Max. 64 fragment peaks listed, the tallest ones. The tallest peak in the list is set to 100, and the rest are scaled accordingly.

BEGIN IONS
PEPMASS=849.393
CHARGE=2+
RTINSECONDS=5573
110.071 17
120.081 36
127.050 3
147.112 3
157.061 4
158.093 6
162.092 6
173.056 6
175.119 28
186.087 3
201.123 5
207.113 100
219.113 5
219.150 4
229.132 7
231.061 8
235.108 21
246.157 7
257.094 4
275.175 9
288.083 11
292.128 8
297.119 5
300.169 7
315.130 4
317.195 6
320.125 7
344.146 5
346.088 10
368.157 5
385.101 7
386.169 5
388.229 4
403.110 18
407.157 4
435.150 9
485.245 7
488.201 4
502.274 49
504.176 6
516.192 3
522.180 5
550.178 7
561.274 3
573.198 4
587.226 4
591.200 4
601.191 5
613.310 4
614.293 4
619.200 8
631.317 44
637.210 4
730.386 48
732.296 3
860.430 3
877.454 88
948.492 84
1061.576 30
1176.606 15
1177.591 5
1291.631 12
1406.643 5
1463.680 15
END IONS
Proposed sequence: SFGDDDLAFVEGGAAAR (99%)
Chemical formula: C73H108N20O27
Calculated mass: 1696.7693 Da
Matched intensity: 86%
Protein match: Thermosome subunit 3 (cct3, Q9HHA2)
Location: 352-368
Protein's organism: Haloferax volcanii
Order not fixed by the main ion series: S1-F2
Interpreted peaks: 120.081 (F immonium), 158.093 (y1-NH3+), 173.056 (GD internal), 175.119 (y1+), 186.087 (GGA internal), 207.113 (a2+), 219.113 (AF internal), 229.132 (y2-NH3+), 231.061 (DD internal), 235.108 (b2+), 246.157 (y2+), 288.083 (GDD internal), 292.128 (b3+), 300.169 (y3-NH3+), 315.130 (EGGA internal), 317.195 (y3+), 320.125 (FGD internal), 344.146 (DDL internal), 346.088 (DDD internal), 388.229 (y4+), 403.110 (GDDD internal), 407.157 (b4+), 435.150 (FGDD internal), 485.245 (y6-NH3+), 502.274 (y6+), 504.176 (b5-H2O+), 522.180 (b5+), 613.310 (y7-H2O+), 614.293 (y7-NH3+), 619.200 (b6-H2O+), 631.317 (y7+), 637.210 (b6+), 730.386 (y8+), 860.430 (y9-NH3+), 877.454 (y9+), 948.492 (y10+), 1061.576 (y11+), 1176.606 (y12+), 1291.631 (y13+), 1463.680 (y15+)

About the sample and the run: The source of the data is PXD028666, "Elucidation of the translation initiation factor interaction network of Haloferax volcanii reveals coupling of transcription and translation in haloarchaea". The sample under study is from Haloferax volcanii. Experimental condition: material: cytoplasmic extract, nickel affinity eluate; extract: His6-tag co-affinity isolation, tryptic digest. Digest: trypsin. Fragmentation: HCD; instrument: LTQ Orbitrap Velos.